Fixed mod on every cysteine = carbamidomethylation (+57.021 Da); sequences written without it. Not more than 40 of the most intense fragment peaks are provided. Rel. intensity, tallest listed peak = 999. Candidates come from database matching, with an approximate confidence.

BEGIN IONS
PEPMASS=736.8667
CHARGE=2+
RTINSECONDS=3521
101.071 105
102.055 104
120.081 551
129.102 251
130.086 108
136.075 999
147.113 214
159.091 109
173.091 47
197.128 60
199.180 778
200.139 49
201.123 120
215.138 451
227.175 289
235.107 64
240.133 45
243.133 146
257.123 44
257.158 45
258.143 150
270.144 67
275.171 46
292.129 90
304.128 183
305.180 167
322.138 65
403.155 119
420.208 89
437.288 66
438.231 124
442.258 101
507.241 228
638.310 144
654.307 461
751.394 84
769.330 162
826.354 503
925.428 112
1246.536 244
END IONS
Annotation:
m/z 147.113: y1 +K
m/z 305.180: y3 +SA
m/z 420.208: y4 +D
m/z 507.241: y5 +S
m/z 654.307: y6 +F
m/z 769.330: y7 +N[Deamidated]
m/z 826.354: y8 +G
m/z 925.428: y9 +V
m/z 227.175: b2 +II
m/z 129.102: y1-18
m/z 130.086: y1-17
m/z 200.139: y2-18
m/z 201.123: y2-17
m/z 199.180: a2
m/z 235.107: internal-SF
m/z 304.128: internal-SSF-18
m/z 322.138: internal-SSF
m/z 120.081: Imm-F
Putative peptide: IISSFVGN[Deamidated]FSDSAK
Confidence in the match: confident, 99%
Chemical formula: C66H101N15O23 | Monoisotopic mass: 1471.7195 Da | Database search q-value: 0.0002 | Source protein: ABC transporter substrate-binding protein PnrA-like domain-containing protein (HMPREF9195_01189, A0AA87NRV4) | Position in protein: 193-206

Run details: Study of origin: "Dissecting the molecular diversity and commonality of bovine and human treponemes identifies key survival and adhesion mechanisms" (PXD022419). Experimental condition: material: cell pellet. Peptides were generated by digestion with trypsin. Mass spectrometer used: Q Exactive.